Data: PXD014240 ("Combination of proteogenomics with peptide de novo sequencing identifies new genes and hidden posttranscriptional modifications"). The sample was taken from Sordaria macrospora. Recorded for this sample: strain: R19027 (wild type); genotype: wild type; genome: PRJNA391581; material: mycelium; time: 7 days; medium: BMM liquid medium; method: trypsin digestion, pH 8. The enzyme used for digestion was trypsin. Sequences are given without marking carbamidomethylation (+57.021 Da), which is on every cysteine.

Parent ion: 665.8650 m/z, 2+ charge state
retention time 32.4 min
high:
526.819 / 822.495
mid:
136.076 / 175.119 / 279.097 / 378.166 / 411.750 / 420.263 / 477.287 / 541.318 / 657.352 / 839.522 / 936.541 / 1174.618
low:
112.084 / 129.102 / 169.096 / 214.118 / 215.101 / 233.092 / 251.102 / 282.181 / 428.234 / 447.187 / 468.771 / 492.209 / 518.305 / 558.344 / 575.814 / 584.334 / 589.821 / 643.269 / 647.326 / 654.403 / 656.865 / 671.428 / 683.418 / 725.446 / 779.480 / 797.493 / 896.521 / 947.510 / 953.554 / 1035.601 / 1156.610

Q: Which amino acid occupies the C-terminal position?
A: R, that is, arginine.

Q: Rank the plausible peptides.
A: {"YDVNPAIINRR": "firm"}

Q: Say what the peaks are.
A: y9++ (526.819), y7-NH3+ (822.495), y7++ (420.263), b2+ (279.097), y7+ (839.522), y8++ (477.287), y1+ (175.119), precursor-NH3++ (657.352), y8-NH3+ (936.541), y7-NH3++ (411.750), Y immonium (136.076), y4-NH3+ (541.318), b3+ (378.166), y5-NH3+ (654.403), b4+ (492.209), y8-NH3++ (468.771), y6-NH3+ (725.446), internal VN (214.118), b10+ (1156.610), y8+ (953.554), precursor-H2O++ (656.865), y4+ (558.344), a2+ (251.102), y10++ (584.334), y3-NH3+ (428.234), internal PA (169.096), y5+ (671.428), y9-NH3++ (518.305), y9-NH3+ (1035.601), b6-NH3+ (643.269), internal DV (215.101), internal PAI (282.181), y10-NH3++ (575.814)